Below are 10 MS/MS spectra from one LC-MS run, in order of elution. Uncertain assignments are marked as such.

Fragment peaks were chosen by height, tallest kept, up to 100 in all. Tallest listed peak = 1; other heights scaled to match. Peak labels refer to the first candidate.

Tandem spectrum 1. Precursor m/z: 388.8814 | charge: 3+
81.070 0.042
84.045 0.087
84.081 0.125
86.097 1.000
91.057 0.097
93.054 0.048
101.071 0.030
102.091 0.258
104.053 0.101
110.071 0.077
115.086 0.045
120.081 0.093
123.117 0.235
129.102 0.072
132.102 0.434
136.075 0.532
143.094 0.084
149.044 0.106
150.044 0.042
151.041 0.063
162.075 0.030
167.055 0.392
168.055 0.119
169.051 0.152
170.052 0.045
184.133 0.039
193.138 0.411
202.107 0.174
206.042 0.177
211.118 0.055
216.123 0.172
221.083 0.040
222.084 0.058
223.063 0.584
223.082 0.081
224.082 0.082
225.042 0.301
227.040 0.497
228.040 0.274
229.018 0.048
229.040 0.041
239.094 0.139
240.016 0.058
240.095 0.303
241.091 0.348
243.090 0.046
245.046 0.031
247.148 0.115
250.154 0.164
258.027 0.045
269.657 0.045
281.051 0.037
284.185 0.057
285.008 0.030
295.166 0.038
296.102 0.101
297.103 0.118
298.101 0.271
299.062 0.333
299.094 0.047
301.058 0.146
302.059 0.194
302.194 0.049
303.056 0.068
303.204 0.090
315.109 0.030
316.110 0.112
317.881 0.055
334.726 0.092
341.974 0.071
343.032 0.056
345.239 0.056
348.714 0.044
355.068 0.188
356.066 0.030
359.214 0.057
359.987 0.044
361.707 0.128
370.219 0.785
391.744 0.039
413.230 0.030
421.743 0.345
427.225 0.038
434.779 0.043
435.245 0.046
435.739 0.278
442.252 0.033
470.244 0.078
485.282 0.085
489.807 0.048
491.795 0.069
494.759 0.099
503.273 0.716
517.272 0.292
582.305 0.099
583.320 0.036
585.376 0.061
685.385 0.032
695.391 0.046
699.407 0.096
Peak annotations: 84.045 [immonium Q-17], 86.097 [immonium L/I], 101.071 [immonium Q], 104.053 [immonium M], 132.102 [y1], 136.075 [immonium Y], 211.118 [b2-17], 295.166 [y2], 361.707 [b6-17^2], 370.219 [b6^2], 427.225 [b7-17^2], 435.739 [b7^2], 442.252 [a4], 470.244 [b4], 517.272 [b8^2], 582.305 [y4], 695.391 [y5]
Leading candidate: ARNQLRMYL (near certain)
Taxon: Homo sapiens

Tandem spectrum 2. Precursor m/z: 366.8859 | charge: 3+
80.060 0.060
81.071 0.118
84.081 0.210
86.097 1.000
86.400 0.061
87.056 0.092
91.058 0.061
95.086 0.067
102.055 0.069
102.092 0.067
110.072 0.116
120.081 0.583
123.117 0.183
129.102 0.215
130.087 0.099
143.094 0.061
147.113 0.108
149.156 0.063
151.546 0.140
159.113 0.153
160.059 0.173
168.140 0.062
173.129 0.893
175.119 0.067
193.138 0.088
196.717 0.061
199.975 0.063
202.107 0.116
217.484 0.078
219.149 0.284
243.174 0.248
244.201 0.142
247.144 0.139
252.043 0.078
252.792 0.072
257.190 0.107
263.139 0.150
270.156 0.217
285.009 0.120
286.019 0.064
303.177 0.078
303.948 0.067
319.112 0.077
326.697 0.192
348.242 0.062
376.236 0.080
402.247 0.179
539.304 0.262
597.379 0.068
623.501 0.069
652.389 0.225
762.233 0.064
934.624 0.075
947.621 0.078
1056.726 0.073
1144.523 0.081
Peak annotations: 86.097 [immonium L/I], 110.072 [immonium H], 120.081 [immonium F], 173.129 [a2], 175.119 [y1], 219.149 [int. FV-28], 247.144 [int. FV], 270.156 [y4^2], 303.177 [y2], 326.697 [y5^2], 376.236 [y6^2], 402.247 [y3], 539.304 [y4], 652.389 [y5]
Leading candidate: SLFVLHVQR (near certain)
Taxon: Homo sapiens

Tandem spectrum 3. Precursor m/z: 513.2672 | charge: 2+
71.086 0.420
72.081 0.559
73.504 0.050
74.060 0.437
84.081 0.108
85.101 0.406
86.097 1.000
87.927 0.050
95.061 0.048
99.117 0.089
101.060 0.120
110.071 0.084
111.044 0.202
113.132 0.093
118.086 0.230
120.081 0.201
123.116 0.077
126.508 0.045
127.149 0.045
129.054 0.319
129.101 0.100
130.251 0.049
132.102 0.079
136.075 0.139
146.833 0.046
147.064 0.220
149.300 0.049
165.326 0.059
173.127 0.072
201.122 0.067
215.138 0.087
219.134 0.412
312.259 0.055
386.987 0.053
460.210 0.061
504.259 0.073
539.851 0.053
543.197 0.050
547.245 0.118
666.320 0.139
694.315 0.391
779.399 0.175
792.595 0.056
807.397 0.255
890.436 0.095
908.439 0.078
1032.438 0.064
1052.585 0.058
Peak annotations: 72.081 [immonium V], 74.060 [immonium T], 86.097 [immonium L/I], 118.086 [y1], 120.081 [immonium F], 201.122 [y2-18], 215.138 [int. LT], 219.134 [y2], 460.210 [b4], 504.259 [p-18^2], 547.245 [b5], 666.320 [a6], 694.315 [b6], 779.399 [a7], 807.397 [b7], 890.436 [b8-18], 908.439 [b8]
Leading candidate: SRTDSFLTV (very likely)
Taxon: Homo sapiens

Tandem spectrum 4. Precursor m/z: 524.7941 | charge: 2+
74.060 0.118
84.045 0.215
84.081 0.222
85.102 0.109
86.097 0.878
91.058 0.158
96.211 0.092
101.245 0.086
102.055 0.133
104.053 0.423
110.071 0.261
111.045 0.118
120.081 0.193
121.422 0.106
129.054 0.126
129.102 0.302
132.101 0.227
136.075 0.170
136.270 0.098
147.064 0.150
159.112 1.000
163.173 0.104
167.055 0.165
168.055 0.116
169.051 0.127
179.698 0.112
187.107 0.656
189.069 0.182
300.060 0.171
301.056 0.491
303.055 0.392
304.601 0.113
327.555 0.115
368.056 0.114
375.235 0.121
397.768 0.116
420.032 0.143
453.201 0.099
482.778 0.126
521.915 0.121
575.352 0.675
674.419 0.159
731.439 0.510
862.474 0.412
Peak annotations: 74.060 [immonium T], 86.097 [immonium L/I], 104.053 [immonium M], 132.101 [y1], 159.112 [a2], 187.107 [b2], 189.069 [int. MG], 375.235 [y3], 575.352 [y5], 674.419 [y6], 731.439 [y7], 862.474 [y8]
Leading candidate: SVMGVTVSRL (near certain)
Taxon: Homo sapiens

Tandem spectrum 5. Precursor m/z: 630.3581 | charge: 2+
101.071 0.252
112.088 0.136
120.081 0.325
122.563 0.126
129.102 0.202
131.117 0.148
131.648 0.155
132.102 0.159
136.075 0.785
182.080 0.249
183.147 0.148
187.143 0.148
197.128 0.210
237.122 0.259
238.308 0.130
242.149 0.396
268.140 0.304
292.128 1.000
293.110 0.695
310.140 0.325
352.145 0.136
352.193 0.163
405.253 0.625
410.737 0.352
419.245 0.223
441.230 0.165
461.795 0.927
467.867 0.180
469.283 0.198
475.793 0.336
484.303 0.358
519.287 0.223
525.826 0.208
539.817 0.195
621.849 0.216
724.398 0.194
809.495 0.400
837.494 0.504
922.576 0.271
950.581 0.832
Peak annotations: 101.071 [immonium Q], 136.075 [immonium Y], 182.080 [y1], 242.149 [int. LQ], 268.140 [b2], 292.128 [y2-18], 293.110 [y2-17], 310.140 [y2], 410.737 [b7-17^2], 419.245 [b7^2], 475.793 [b8^2], 519.287 [y4-17], 539.817 [b9^2], 621.849 [p-17^2], 724.398 [b6], 809.495 [a7], 837.494 [b7], 922.576 [a8], 950.581 [b8]
Leading candidate: [-17.0265]-QRLKTNILQY (very likely)
Taxon: Homo sapiens

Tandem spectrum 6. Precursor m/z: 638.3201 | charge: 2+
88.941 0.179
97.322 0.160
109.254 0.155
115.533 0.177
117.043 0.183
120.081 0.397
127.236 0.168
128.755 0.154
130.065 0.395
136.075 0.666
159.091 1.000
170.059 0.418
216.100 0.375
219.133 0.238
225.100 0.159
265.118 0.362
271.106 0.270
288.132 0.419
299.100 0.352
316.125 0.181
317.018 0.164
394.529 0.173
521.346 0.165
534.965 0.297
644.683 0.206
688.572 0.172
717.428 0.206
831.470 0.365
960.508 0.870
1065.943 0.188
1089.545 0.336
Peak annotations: 159.091 [immonium W], 219.133 [y2], 288.132 [a2], 316.125 [b2], 717.428 [y7], 831.470 [y8], 960.508 [y9], 1089.545 [y10]
Leading candidate: WEENASRALSL (near certain)
Taxon: Homo sapiens

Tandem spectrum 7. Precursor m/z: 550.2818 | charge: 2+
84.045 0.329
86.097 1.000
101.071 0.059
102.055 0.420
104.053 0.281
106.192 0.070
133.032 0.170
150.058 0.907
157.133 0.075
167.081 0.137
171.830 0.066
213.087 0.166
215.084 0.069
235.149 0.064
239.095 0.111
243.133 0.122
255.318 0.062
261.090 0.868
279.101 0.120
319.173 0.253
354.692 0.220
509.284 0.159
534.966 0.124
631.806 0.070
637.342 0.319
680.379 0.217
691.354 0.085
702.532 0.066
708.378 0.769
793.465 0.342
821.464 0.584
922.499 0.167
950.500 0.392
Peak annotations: 84.045 [a1], 86.097 [immonium L/I], 101.071 [immonium Q], 102.055 [immonium E], 104.053 [immonium M], 150.058 [y1], 243.133 [int. LE], 261.090 [y2-18], 279.101 [y2], 319.173 [b5^2], 354.692 [b6^2], 509.284 [b4], 637.342 [b5], 680.379 [a6], 691.354 [b6-17], 708.378 [b6], 793.465 [a7], 821.464 [b7], 950.500 [b8]
Leading candidate: [-17.0265]-QRLQQALEM (near certain)
Taxon: Homo sapiens

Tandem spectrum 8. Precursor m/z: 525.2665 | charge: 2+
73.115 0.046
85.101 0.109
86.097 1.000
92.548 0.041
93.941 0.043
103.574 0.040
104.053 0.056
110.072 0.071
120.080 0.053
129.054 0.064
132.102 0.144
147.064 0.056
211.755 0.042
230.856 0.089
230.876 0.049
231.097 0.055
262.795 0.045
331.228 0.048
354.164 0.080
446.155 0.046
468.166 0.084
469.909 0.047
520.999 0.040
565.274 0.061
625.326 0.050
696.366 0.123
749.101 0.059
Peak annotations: 86.097 [immonium L/I], 110.072 [immonium H], 132.102 [y1], 354.164 [b3], 625.326 [y6], 696.366 [y7]
Leading candidate: [-17.0265]-QEIADAHGLL (very likely)
Taxon: Homo sapiens

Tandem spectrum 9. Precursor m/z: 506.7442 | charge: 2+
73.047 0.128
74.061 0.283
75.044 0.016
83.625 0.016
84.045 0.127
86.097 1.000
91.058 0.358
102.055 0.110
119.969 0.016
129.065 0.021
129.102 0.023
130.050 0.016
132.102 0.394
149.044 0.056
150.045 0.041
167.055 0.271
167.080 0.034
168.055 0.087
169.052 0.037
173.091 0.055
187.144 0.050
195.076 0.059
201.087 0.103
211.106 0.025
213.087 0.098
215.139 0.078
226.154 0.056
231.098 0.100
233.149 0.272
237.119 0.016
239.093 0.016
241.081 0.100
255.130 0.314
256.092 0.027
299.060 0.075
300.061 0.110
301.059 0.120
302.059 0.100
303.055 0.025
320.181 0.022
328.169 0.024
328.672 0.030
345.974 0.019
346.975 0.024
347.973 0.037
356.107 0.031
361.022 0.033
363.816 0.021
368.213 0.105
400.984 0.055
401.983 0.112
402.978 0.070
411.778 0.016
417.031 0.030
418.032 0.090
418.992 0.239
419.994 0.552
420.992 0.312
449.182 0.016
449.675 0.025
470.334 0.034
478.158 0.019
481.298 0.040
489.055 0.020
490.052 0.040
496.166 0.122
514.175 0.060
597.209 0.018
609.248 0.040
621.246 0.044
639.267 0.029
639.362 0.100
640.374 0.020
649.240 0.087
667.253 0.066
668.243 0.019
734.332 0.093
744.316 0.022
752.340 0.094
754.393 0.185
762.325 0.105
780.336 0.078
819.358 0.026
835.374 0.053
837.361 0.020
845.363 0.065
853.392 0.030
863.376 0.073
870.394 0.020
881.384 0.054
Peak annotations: 74.061 [a1], 84.045 [immonium E-18], 86.097 [immonium L/I], 102.055 [immonium E], 132.102 [y1], 213.087 [b2-18], 215.139 [y2-18], 231.098 [b2], 233.149 [y2], 320.181 [y3], 752.340 [a7], 762.325 [b7-18], 780.336 [b7], 853.392 [a8], 863.376 [b8-18], 881.384 [b8]
Leading candidate: TEAYIDSTL (likely)

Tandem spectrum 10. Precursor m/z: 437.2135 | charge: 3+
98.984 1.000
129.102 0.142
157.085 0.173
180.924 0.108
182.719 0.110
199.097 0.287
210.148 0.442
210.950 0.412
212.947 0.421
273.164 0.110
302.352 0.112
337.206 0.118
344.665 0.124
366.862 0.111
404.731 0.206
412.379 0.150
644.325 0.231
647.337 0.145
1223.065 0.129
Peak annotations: no assignments
Leading candidate: none found

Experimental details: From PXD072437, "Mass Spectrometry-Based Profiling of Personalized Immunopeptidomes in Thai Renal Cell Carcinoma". Source organism: Homo sapiens. Conditions of this sample: material: kidney tumour tissue; clinical group: renal cell carcinoma; extract: HLA class I immunopeptides (W6/32 immunoprecipitation); fraction: 4. Note that the peptides were measured with no protease digestion. Instrument of acquisition: Q Exactive HF.